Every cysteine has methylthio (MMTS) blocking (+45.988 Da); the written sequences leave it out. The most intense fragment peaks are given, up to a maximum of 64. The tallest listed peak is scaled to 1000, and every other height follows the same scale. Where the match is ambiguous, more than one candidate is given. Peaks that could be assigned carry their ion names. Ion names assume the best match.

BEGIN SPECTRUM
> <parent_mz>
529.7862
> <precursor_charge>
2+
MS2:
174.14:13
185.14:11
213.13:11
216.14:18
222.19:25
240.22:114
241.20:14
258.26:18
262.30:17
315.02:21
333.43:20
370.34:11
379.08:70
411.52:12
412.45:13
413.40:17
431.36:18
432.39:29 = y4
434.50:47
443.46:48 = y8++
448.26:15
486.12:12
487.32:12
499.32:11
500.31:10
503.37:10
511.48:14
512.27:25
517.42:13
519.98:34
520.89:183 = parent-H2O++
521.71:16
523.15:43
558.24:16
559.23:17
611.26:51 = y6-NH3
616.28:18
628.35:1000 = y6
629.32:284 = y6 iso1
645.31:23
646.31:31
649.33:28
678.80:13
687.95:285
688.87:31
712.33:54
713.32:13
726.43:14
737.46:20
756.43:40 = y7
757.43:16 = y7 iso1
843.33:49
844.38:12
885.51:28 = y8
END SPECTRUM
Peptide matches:
* [Acetyl]-MEKPVVSAR | very strong, 98%
Theoretical neutral mass: 1057.5590 Da
Precursor error: -1.1 ppm
Intensity explained: 56%
Backbone bonds with an ion: 4 of 8
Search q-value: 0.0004
Protein match: Small ribosomal subunit protein eS28 (BEMITA_LOCUS4519, A0A9P0A5Y0)
Location: 1-9
Neutral mass: 1057.558 Da
Order not fixed by the main ion series: P4-V5, V6-R9

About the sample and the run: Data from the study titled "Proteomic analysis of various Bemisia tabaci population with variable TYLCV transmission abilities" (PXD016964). The sample was obtained from Bemisia tabaci. The sample: material: whole adult insects; medium: cotton seedlings. Protease: trypsin. Spectra from LTQ Orbitrap Velos. Low-resolution MS/MS; allow 0.5 m/z on fragment masses.